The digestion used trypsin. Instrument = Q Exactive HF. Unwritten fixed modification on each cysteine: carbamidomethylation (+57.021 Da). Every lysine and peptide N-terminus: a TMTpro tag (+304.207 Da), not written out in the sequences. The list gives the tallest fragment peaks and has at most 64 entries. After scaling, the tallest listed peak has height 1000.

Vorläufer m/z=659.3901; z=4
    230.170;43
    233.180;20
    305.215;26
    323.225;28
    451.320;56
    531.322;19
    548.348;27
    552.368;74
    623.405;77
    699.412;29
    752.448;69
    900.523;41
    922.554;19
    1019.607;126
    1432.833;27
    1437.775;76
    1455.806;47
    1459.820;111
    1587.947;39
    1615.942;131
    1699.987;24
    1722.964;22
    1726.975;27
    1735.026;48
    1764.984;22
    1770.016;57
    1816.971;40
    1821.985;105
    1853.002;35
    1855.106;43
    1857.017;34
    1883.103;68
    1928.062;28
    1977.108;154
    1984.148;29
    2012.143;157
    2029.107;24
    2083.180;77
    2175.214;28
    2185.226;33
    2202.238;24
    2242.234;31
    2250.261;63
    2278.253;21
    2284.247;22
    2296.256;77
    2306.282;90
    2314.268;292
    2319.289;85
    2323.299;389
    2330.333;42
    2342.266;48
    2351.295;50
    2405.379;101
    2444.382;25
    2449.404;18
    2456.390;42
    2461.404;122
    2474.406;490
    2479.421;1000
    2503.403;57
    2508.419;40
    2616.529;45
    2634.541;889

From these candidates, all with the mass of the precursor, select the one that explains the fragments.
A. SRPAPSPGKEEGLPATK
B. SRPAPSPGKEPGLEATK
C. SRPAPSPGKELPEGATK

B, namely SRPAPSPGKEPGLEATK.

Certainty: confident, 99%
Peak assignments:
305.215 → tag ion
451.320 → y1
531.322 → b2-NH3
548.348 → b2
552.368 → y2
623.405 → y3
699.412 → b4-NH3
752.448 → y4
900.523 → b6
922.554 → y6
1019.607 → y7
1587.947 → a10
1615.942 → b10
1735.026 → y11
1770.016 → b12
1855.106 → a13
1883.103 → b13
1984.148 → a14
2012.143 → b14
2083.180 → b15
2634.541 → prec